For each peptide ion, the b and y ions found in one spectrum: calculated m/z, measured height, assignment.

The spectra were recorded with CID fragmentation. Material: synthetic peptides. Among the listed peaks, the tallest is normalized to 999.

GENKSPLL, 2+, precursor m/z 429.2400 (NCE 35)
(132.102, 230) [y1]
(187.071, 230) [b2]
(245.186, 60) [y2]
(301.114, 40) [b3]
(307.151, 60) [b6^2+]
(336.208, 40) [y6^2+]
(342.239, 170) [y3]
(363.693, 330) [b7^2+]
(400.729, 30) [y7^2+]
(516.241, 120) [b5]
(557.366, 80) [y5]
(613.294, 40) [b6]
(671.409, 619) [y6]
(726.378, 999) [b7]

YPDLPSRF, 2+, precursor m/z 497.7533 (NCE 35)
(166.086, 50) [y1]
(253.640, 30) [y4^2+]
(261.123, 150) [b2]
(376.150, 150) [b3]
(409.219, 50) [y3]
(415.214, 150) [b7^2+]
(416.222, 999) [y7^2+]
(489.234, 699) [b4]
(506.272, 779) [y4]
(619.356, 170) [y5]
(734.383, 480) [y6]
(829.420, 50) [b7]
(831.436, 80) [y7]

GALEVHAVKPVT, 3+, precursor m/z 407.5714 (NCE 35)
(129.066, 30) [b2]
(242.150, 20) [b3]
(371.193, 20) [b4]
(389.216, 30) [b8^2+]
(425.761, 60) [y8^2+]
(490.282, 130) [y9^2+]
(546.824, 999) [y10^2+]
(551.324, 20) [b11^2+]

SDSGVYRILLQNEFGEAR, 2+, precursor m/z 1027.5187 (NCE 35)
(579.289, 30) [y5]
(804.928, 10) [y13^2+]
(822.374, 10) [y7]
(926.489, 999) [y16^2+]
(950.433, 10) [y8]
(984.003, 20) [y17^2+]
(991.521, 20) [b9]
(1063.517, 20) [y9]
(1104.605, 10) [b10]
(1176.601, 30) [y10]
(1232.663, 20) [b11]
(1289.685, 30) [y11]
(1475.749, 30) [b13]
(1808.881, 40) [b16]

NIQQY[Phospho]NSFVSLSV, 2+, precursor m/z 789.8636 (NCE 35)
(318.202, 37) [y3]
(356.193, 55) [b3]
(405.234, 240) [y4]
(484.251, 55) [b4]
(504.303, 167) [y5]
(651.371, 74) [y6]
(727.281, 240) [b5]
(738.403, 130) [y7]
(841.324, 130) [b6]
(852.446, 111) [y8]
(928.356, 74) [b7]
(1075.424, 388) [b8]
(1095.476, 111) [y9]
(1174.493, 999) [b9]
(1223.534, 74) [y10]
(1261.525, 148) [b10]
(1374.609, 148) [b11]

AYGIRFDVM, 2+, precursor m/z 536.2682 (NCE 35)
(235.108, 270) [b2]
(249.127, 190) [y2]
(281.161, 30) [b5^2+]
(292.129, 70) [b3]
(354.695, 10) [b6^2+]
(364.154, 20) [y3]
(405.213, 170) [b4]
(412.208, 30) [b7^2+]
(419.218, 70) [y7^2+]
(461.743, 549) [b8^2+]
(500.750, 170) [y8^2+]
(511.222, 90) [y4]
(561.314, 120) [b5]
(667.323, 300) [y5]
(708.383, 60) [b6]
(780.407, 70) [y6]
(823.410, 320) [b7]
(837.429, 999) [y7]
(922.478, 919) [b8]